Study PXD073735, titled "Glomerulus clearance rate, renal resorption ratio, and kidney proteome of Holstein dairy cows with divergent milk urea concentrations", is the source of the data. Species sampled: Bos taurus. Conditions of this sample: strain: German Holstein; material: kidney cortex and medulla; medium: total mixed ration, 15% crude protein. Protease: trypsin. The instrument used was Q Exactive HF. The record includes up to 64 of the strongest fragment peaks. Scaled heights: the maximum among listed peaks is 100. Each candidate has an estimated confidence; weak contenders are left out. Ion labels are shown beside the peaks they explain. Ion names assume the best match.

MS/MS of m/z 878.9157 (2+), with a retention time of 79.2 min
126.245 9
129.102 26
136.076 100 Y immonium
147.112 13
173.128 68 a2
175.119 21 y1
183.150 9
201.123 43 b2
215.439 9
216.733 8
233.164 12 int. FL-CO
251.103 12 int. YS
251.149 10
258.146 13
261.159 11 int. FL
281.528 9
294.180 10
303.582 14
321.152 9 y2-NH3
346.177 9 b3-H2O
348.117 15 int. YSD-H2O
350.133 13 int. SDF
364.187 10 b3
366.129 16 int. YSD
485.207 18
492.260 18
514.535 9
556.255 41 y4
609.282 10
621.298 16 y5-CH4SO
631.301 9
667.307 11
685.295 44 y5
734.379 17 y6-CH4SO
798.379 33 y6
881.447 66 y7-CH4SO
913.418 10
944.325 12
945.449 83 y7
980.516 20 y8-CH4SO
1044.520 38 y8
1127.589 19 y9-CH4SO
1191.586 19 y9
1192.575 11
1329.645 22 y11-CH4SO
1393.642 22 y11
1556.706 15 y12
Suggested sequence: SIYSDFVFLEAM(+15.99)YR
Posterior probability: 0.99
Other possibilities: -
Calculated mass: 1755.8178 Da | Error: -0.5 ppm | Intensity explained: 77% | Cleavages seen: 9 of 13 | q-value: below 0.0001 | Protein match: NADH dehydrogenase [ubiquinone] 1 alpha subcomplex subunit 10, mitochondrial (NDUFA10, P34942) | Location: 150-163 | Species: Bos taurus